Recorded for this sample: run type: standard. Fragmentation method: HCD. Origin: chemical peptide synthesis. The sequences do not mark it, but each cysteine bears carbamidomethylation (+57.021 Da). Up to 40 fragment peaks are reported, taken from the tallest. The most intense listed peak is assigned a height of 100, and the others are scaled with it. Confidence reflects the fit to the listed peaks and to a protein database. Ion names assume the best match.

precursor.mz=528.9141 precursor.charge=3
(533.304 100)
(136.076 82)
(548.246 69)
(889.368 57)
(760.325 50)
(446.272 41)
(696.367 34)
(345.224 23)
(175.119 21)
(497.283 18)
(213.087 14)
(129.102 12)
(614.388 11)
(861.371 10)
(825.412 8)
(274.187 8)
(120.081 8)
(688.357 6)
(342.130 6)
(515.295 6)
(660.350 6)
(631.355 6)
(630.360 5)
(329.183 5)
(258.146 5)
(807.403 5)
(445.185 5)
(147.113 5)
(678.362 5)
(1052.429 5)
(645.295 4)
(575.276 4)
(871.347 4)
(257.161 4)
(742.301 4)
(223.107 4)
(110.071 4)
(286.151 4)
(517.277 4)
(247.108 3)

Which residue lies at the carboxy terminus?
R, that is, arginine.

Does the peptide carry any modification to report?
The answer is no.

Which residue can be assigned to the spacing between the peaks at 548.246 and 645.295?
The spacing of 97.049 matches proline (P), whose residue mass is 97.053.

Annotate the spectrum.
mz,ion
175.119,y1
274.187,y2
345.224,y3
446.272,y4
533.304,y5
696.367,y6
825.412,y7
286.151,b2
548.246,b4
645.295,b5
760.325,b6
889.368,b7
445.185,b7^2
1052.429,b8
257.161,y2-17
515.295,y5-18
678.362,y6-18
807.403,y7-18
861.371,a7
213.087,int. DP
342.130,int. PDE
120.081,immonium F
136.076,immonium Y

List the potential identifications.
ERFDPDEYSTAVR
Reliability: 0.99

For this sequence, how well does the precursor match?
Error -0.7 ppm vs. calculated m/z 528.9145.

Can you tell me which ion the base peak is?
m/z 533.304 represents y5, namely the last 5 residues (STAVR), charge 1+.

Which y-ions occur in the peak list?
y1, y2, y3, y4, y5, y6 and y7.

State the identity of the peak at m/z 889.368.
m/z 889.368 is due to b7, that is, the first 7 residues (ERFDPDE), charge 1+.